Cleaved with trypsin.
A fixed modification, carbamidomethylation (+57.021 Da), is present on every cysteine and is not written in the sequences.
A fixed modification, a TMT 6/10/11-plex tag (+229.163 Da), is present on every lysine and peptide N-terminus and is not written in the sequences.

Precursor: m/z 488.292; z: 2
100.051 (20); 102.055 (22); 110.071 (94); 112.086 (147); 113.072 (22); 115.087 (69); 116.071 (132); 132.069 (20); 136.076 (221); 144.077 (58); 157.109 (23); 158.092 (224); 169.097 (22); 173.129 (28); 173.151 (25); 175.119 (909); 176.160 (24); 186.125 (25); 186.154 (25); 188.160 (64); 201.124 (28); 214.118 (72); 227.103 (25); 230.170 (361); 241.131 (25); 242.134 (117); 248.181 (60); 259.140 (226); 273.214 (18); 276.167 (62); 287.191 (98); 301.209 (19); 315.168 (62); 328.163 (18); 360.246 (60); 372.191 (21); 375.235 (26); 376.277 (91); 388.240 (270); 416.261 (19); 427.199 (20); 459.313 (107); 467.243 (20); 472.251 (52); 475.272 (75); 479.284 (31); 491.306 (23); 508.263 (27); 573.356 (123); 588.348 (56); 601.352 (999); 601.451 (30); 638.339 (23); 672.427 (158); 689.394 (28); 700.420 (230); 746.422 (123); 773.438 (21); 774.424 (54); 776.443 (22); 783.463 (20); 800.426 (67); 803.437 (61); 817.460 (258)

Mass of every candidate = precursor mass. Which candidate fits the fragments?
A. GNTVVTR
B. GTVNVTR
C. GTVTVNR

It is B, GTVNVTR.

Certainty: fairly high, 90%
Peak labels: 175.119 (y1); 276.167 (y2); 375.235 (y3); 588.348 (y5); 689.394 (y6); 287.191 (b1); 388.240 (b2); 601.352 (b4); 700.420 (b5); 157.109 (y1-H2O); 158.092 (y1-NH3); 259.140 (y2-NH3); 472.251 (y4-NH3); 783.463 (b6-H2O); 360.246 (a2); 459.313 (a3); 573.356 (a4); 672.427 (a5); 479.284 (prec-H2O²⁺); 173.129 (internal TV-CO); 186.125 (internal VN-CO); 201.124 (internal TV); 214.118 (internal VN); 315.168 (internal TVN); 112.086 (Imm-R-NH3); 230.170 (tag ion)